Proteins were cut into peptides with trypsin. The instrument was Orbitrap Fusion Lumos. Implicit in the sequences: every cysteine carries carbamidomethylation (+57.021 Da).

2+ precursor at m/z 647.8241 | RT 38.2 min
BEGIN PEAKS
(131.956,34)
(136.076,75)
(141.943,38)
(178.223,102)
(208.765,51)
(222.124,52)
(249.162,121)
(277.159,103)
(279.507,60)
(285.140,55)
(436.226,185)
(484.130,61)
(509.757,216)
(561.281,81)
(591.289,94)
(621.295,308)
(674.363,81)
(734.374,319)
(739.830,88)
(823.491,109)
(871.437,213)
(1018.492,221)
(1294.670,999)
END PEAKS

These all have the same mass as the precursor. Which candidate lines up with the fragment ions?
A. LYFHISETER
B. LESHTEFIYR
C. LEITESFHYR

LYFHISETER, choice A. Matching the b and y ions to the spectrum gives 9 for A, 1 for B and 1 for C.

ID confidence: 99%
What each peak is: immonium Y (136.08), a2 (249.16), b2 (277.16), internal-FH (285.14), y7 2+ (436.23), y8 2+ (509.76), b4 (561.28), y9 2+ (591.29), y5 (621.30), b5 (674.36), y6 (734.37), y7 (871.44), y8 (1018.49)